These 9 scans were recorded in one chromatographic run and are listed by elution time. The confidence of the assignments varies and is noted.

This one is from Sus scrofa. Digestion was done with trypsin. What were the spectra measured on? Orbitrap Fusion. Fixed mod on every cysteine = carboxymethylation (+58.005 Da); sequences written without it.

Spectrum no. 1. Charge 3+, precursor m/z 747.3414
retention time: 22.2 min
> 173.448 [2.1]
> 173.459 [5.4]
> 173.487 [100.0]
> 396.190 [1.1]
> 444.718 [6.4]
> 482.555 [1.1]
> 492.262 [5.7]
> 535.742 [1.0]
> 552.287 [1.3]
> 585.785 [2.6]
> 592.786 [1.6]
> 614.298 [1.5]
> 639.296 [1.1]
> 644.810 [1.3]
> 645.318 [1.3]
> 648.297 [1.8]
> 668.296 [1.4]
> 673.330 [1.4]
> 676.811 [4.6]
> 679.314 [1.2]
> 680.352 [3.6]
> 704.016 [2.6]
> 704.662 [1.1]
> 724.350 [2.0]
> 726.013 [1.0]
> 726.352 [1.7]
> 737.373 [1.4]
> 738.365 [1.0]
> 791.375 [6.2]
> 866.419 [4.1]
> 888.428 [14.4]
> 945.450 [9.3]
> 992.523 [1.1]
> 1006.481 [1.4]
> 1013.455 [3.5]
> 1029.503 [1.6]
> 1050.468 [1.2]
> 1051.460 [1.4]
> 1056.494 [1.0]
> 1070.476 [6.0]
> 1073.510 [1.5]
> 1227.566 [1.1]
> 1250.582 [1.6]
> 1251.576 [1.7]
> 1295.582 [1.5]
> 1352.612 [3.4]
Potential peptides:
1) RGPP[Oxidation]GAQGEM[Oxidation]GPQGPP[Oxidation]GEP[Oxidation]GFR	0.70
Peak assignments: 396.190: y7^2 | 444.718: y8^2 | 492.262: y4 | 535.742: b11^2 | 585.785: y11^2 | 614.298: y12^2 | 639.296: b13-H2O^2 | 648.297: b13^2 | 668.296: b14-NH3^2 | 676.811: b14^2 | 680.352: b7 | 726.013: parent-CH4SO^3 | 726.352: parent-CH4SO^3 isotope | 737.373: b8 | 791.375: y7 | 866.419: b9 | 888.428: y8 | 945.450: y9 | 1006.481: b11-CH4SO | 1013.455: b10 | 1070.476: b11 | 1073.510: y10 | 1295.582: b13 | 1352.612: b14

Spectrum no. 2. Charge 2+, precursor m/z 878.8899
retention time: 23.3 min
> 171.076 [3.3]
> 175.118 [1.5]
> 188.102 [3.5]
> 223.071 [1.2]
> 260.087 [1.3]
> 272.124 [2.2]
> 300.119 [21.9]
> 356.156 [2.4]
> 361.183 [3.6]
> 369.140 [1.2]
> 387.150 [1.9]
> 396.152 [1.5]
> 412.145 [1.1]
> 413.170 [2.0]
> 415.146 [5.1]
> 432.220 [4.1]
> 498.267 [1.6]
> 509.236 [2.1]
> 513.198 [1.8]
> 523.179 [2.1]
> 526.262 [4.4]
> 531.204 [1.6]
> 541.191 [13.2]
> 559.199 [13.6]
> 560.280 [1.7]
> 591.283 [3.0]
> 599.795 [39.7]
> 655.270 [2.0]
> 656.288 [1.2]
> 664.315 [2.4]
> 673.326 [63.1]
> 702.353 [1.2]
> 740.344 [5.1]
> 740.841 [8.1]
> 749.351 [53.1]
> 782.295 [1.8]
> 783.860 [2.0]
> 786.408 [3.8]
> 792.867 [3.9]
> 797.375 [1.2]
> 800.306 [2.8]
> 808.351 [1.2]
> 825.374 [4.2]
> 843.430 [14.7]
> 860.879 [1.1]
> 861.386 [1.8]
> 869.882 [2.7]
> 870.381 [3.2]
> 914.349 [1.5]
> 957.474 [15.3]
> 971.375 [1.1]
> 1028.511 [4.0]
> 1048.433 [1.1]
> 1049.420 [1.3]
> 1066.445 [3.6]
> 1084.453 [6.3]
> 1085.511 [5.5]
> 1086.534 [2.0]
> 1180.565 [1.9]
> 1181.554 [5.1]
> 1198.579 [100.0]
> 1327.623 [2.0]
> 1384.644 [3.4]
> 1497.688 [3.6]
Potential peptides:
1) DGSP[Oxidation]GEP[Oxidation]GANGLP[Oxidation]GAAGER	0.75
Peak assignments: 171.076: internal P[Oxidation]G | 175.118: y1 | 260.087: b3 | 300.119: internal P[Oxidation]GE | 356.156: internal P[Oxidation]GAN | 361.183: y3 | 387.150: internal SP[Oxidation]GE | 412.145: b5-H2O | 432.220: y4 | 526.262: internal P[Oxidation]GANGL | 531.204: a6 | 541.191: b6-H2O | 559.199: b6 | 560.280: y6 | 591.283: y13-NH3^2 | 599.795: y13^2 | 664.315: y14^2 | 673.326: y7 | 740.344: y16-H2O^2 | 740.841: y16-NH3^2 | 749.351: y16^2 | 782.295: b9-H2O | 783.860: y17-H2O^2 | 786.408: y8 | 792.867: y17^2 | 800.306: b9 | 843.430: y9 | 869.882: parent-H2O^2 | 870.381: parent-NH3^2 | 914.349: b10 | 957.474: y10 | 971.375: b11 | 1028.511: y11 | 1066.445: b12-H2O | 1084.453: b12 | 1180.565: y13-H2O | 1181.554: y13-NH3 | 1198.579: y13 | 1327.623: y14 | 1384.644: y15 | 1497.688: y16

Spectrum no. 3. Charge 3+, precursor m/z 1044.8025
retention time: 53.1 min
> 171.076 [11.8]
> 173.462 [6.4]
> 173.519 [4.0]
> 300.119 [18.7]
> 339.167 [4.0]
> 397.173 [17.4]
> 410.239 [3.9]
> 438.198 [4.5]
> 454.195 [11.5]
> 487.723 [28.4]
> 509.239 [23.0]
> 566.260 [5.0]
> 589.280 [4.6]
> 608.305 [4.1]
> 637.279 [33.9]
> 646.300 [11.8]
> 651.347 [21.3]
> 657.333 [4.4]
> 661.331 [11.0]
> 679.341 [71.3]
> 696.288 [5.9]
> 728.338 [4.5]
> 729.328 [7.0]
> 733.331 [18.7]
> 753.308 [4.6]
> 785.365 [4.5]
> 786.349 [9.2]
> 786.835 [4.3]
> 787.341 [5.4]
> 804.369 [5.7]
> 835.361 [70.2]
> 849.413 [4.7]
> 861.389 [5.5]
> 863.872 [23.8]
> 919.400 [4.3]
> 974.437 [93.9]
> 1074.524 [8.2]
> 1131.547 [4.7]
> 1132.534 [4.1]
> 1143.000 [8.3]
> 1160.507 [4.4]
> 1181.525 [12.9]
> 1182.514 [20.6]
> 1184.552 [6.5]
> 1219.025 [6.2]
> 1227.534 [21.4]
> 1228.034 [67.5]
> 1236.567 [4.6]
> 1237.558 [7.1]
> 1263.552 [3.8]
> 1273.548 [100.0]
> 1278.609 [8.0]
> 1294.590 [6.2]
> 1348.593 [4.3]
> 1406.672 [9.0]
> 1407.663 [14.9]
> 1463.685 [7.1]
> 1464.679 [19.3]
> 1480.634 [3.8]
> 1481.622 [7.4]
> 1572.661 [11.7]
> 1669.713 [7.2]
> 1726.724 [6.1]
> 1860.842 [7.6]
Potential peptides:
1) DPSSRNFIMEGGAMVLADGGVVCIDEFDK via the M+2 peak	0.30
2) PSSFM[Oxidation]EHRPPEPGSWNAAQHCQPGRPR via the M+2 peak	0.25
The fragments do not clearly separate these candidates.
Peak assignments (top candidate): 300.119: b3 | 589.280: b10^2 | 637.279: b12-H2O^2 | 646.300: b12^2 | 786.349: b7-H2O | 787.341: b7-NH3 | 804.369: b7 | 1160.507: b10-NH3 | 1182.514: y10 | 1237.558: y23^2 | 1273.548: b12-H2O | 1294.590: y24^2 | 1407.663: y26-NH3^2

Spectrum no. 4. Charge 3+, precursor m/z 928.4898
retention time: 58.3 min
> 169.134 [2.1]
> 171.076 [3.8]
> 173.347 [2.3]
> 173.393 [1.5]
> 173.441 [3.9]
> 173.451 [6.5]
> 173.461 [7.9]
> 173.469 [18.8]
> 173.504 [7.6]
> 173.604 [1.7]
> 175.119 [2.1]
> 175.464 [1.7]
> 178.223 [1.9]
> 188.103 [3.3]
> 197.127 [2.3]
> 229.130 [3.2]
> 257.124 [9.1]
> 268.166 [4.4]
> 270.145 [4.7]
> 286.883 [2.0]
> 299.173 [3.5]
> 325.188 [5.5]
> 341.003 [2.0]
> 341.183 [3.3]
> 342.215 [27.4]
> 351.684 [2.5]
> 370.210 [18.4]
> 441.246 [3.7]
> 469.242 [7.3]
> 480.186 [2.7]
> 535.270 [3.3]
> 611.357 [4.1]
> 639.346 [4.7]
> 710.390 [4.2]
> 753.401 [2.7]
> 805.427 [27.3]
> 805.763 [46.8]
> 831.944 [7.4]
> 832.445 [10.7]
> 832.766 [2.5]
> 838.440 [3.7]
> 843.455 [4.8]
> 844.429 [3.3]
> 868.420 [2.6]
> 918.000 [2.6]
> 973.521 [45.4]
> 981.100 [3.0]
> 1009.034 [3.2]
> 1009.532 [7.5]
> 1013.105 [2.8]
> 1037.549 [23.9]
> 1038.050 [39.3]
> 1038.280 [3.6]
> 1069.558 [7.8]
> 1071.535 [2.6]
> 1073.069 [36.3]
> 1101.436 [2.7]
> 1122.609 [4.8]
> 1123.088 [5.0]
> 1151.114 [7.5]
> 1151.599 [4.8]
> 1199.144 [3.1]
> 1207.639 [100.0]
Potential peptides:
1) GAAGLP[Oxidation]GVAGAP[Oxidation]GLP[Oxidation]GPRGIP[Oxidation]GPAGAAGATGAR	0.35
Peak assignments: 171.076: internal P[Oxidation]G | 175.119: y1 | 229.130: y2-NH3 | 257.124: b4 | 270.145: internal P[Oxidation]GV | 299.173: internal VAGA | 341.183: internal GLP[Oxidation]G | 342.215: a5 | 370.210: b5 | 469.242: internal P[Oxidation]GVAGA | 535.270: y13^2 | 611.357: a8 | 639.346: b8 | 710.390: b9 | 831.944: y19^2 | 832.445: y19^2 isotope | 838.440: b11 | 973.521: y22^2 | 1009.034: y23^2 | 1009.532: y23^2 isotope | 1037.549: y24^2 | 1038.050: y24^2 isotope | 1069.558: y13 | 1073.069: y25^2 | 1122.609: y26^2 | 1151.114: y27^2 | 1199.144: y28-NH3^2 | 1207.639: y28^2

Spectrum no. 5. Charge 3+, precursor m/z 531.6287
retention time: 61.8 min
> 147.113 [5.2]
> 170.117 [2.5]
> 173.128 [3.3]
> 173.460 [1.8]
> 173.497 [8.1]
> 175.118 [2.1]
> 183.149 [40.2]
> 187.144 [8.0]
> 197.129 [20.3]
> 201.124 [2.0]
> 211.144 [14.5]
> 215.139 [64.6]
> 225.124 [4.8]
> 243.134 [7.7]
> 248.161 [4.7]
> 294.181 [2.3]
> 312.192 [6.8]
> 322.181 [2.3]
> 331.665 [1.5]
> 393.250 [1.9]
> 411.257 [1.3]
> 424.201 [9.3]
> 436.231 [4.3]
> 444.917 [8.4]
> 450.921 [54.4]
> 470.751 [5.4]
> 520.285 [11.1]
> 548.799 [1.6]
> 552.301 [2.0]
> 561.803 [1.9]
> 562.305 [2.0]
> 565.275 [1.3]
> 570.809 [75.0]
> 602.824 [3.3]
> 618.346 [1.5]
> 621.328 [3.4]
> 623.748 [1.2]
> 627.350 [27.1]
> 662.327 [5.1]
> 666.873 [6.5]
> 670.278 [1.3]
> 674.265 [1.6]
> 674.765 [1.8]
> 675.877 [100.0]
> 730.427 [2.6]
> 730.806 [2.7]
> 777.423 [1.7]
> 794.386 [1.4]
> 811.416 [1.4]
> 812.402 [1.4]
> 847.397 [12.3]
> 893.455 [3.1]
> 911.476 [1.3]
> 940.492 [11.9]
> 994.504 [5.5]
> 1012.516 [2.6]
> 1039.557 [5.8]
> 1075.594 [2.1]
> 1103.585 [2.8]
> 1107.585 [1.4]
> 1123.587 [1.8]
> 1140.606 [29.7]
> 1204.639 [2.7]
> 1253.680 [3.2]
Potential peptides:
1) EIPITVYRPM[Dioxidation]ITK	0.85
Peak assignments: 147.113: y1 | 173.128: internal TV-CO | 183.149: internal IP-CO | 201.124: internal TV | 211.144: internal IP | 215.139: a2 | 225.124: b2-H2O | 243.134: b2 | 248.161: y2 | 312.192: a3 | 411.257: internal PITV | 450.921: y11^3 | 470.751: y7^2 | 520.285: y8^2 | 561.803: y9-H2O^2 | 562.305: y9-H2O^2 isotope | 570.809: y9^2 | 618.346: y10-H2O^2 | 621.328: y5 | 627.350: y10^2 | 666.873: y11-H2O^2 | 675.877: y11^2 | 730.427: internal PITVYR | 777.423: y6 | 940.492: y7 | 1039.557: y8 | 1123.587: y9-NH3 | 1140.606: y9

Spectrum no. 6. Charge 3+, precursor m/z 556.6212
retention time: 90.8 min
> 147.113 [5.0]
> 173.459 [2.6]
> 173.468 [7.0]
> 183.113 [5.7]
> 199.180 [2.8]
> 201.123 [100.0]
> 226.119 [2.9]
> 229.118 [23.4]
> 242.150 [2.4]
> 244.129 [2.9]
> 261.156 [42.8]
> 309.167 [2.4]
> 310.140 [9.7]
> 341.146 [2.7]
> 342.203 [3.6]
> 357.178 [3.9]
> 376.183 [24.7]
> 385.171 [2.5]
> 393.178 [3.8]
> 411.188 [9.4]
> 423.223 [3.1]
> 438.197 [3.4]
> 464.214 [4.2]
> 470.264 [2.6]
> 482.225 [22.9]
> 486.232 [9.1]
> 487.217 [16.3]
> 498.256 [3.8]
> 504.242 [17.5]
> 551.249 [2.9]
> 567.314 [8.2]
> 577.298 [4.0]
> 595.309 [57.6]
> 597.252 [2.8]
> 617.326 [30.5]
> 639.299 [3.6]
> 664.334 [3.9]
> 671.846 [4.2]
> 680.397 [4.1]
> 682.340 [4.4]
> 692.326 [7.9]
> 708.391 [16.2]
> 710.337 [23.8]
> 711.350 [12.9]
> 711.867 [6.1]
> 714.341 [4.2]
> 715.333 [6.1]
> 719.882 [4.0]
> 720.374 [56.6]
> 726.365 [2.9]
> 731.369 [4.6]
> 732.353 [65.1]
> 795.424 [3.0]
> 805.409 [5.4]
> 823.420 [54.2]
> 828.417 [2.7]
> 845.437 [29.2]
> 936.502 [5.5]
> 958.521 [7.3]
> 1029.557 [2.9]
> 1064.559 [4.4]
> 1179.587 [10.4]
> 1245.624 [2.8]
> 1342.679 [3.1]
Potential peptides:
1) DLPPDTALLDLQN[Deamidated]NK	0.95
Peak assignments: 147.113: y1 | 201.123: a2 | 229.118: b2 | 242.150: internal LQ | 244.129: y2-NH3 | 261.156: y2 | 309.167: y5^2 | 310.140: internal PPD | 342.203: internal LLD | 357.178: internal DLQ | 376.183: y3 | 385.171: internal PDTA | 411.188: internal PPDT | 423.223: b4 | 470.264: internal LDLQ | 482.225: internal PPDTA | 486.232: y4-H2O | 487.217: y4-NH3 | 498.256: internal PDTAL | 504.242: y4 | 595.309: internal PPDTAL | 617.326: y5 | 639.299: b6 | 671.846: y12^2 | 682.340: a7 | 692.326: b7-H2O | 710.337: b7 | 711.867: y13-NH3^2 | 714.341: y6-H2O | 715.333: y6-NH3 | 720.374: y13^2 | 732.353: y6 | 795.424: a8 | 805.409: b8-H2O | 823.420: b8 | 828.417: y7-NH3 | 845.437: y7 | 936.502: b9 | 958.521: y8 | 1029.557: y9 | 1245.624: y11 | 1342.679: y12

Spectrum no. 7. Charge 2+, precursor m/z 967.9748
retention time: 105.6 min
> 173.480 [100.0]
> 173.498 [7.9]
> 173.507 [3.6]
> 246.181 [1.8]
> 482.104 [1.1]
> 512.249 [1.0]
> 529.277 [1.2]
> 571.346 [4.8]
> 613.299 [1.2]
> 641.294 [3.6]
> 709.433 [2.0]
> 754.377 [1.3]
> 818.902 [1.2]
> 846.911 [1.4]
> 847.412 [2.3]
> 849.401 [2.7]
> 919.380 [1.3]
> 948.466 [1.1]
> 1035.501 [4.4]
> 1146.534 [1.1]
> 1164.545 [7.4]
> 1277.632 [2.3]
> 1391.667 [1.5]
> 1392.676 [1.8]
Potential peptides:
1) LEGPFNIESVM[Dioxidation]DPIDVK	0.90
Peak assignments: 246.181: y2 | 571.346: y5 | 641.294: b6-NH3 | 754.377: b7-NH3 | 846.911: y15^2 | 847.412: y15^2 isotope | 849.401: y7 | 948.466: y8 | 1035.501: y9 | 1146.534: y10-H2O | 1164.545: y10 | 1277.632: y11 | 1391.667: y12 | 1392.676: y12 isotope

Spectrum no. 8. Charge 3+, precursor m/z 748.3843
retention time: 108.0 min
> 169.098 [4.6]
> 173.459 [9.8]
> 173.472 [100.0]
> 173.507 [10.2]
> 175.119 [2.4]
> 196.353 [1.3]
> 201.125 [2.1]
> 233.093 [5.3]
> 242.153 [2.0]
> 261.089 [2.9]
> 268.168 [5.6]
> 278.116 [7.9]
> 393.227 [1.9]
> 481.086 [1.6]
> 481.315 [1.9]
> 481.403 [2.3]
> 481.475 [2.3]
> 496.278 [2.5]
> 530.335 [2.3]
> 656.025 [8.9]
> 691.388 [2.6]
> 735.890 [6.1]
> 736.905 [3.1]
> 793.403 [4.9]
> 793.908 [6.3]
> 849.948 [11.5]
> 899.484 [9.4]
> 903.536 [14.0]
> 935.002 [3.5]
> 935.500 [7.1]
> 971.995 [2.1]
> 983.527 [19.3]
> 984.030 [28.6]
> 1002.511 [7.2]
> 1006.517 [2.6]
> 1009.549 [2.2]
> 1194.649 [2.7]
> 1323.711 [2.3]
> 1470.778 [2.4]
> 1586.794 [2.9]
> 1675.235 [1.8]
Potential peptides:
1) YNPAVIDFEM[Dioxidation]KPIYEILR	0.90
Peak assignments: 175.119: y1 | 261.089: b2-NH3 | 268.168: internal PAV | 278.116: b2 | 496.278: internal PAVID | 530.335: y4 | 656.025: y16^3 | 735.890: y11^2 | 793.403: y12^2 | 793.908: y12^2 isotope | 849.948: y13^2 | 899.484: y14^2 | 903.536: y7 | 935.002: y15^2 | 935.500: y15^2 isotope | 983.527: y16^2 | 984.030: y16^2 isotope | 1323.711: y10 | 1470.778: y11

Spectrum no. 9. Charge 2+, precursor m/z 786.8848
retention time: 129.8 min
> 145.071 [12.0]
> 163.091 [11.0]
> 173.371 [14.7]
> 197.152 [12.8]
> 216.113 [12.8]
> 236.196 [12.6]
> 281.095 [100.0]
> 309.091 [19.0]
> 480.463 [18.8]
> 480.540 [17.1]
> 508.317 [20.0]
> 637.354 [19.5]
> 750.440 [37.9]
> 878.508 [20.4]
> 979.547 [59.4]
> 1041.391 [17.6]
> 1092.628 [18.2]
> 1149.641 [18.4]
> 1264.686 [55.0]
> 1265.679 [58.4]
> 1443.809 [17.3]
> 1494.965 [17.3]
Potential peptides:
1) FCN[Deamidated]GLTQIETLFK	0.90
Organism: Sus scrofa
Peak assignments: 281.095: a2 | 309.091: b2 | 508.317: y4 | 637.354: y5 | 750.440: y6 | 878.508: y7 | 979.547: y8 | 1092.628: y9 | 1149.641: y10 | 1264.686: y11 | 1265.679: y11 isotope